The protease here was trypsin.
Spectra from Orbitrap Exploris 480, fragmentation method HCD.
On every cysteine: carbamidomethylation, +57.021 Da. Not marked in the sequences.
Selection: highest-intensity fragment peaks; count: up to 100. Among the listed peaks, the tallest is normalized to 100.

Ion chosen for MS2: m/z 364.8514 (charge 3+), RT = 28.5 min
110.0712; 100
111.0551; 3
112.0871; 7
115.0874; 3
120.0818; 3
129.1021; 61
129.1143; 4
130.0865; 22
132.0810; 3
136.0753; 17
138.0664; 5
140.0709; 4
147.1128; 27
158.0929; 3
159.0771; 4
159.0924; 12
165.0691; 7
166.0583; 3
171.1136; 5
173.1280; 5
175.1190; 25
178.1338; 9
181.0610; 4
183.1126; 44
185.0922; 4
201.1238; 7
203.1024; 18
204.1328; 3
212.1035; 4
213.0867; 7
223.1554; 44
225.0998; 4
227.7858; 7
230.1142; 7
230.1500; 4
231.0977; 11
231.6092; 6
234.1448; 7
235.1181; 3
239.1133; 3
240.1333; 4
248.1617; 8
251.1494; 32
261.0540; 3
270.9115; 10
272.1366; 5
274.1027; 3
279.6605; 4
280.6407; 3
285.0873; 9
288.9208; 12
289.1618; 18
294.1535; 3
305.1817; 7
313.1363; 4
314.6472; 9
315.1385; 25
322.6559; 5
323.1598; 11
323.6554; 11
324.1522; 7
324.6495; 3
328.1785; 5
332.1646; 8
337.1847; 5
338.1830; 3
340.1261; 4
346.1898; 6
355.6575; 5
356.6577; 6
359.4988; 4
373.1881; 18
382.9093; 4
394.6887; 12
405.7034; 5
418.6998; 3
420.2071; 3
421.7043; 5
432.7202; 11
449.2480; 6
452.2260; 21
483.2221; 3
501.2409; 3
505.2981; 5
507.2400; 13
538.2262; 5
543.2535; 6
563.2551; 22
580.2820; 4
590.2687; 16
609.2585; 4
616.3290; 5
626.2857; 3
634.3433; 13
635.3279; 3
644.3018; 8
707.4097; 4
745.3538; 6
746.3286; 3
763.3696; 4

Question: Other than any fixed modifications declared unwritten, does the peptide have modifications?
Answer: Nope.

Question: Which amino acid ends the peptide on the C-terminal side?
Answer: Lysine (K)

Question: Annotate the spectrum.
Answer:
immonium H 110.0712
y1-18 129.1021
y1-17 130.0865
y1 147.1128
a2 223.1554
y2 234.1448
b2 251.1494
internal SDA 274.1027
y3 305.1817
y6^2 322.6559
internal HSD 340.1261
b7^2 394.6887
y4 420.2071
y8^2 421.7043
b4 449.2480
y5 507.2400
internal PTHSD 538.2262
internal PTHSDA 609.2585
y6-18 626.2857
y6 644.3018
y7 745.3538

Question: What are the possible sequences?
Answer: HIPTHSDASK (almost certain, 99%)

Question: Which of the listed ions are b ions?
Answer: b2, b4 and b7.

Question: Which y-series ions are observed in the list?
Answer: y1, y2, y3, y4, y5, y6, y7 and y8.

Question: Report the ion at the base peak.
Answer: Peak m/z 110.0712 -> immonium H: the immonium ion of histidine.